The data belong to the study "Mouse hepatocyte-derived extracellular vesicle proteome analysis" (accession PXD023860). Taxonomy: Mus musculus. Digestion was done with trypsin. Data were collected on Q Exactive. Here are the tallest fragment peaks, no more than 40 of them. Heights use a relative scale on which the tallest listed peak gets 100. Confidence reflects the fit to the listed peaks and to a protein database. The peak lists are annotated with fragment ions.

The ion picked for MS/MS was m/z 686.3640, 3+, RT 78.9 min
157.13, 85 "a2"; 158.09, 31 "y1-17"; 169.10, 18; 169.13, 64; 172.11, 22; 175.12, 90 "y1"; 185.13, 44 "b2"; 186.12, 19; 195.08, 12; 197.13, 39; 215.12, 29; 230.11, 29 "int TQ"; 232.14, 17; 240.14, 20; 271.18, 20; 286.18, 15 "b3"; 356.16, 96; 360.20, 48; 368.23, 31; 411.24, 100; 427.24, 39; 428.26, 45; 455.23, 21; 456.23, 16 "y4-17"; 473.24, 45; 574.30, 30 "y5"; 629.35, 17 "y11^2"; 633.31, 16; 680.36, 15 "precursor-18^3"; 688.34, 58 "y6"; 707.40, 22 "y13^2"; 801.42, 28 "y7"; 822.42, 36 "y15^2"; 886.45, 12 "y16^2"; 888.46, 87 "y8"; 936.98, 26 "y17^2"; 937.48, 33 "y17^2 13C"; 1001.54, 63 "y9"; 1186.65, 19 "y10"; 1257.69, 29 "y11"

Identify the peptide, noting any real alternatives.
ALTQDDGVAK[+57.0215]LSINTPNSR, probable

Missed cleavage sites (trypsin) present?
Zero.

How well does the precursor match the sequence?
The theoretical m/z is 686.3589, which gives an error of +7.4 ppm.

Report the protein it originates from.
Complement C3 (C3, P01027), residues 399 to 417.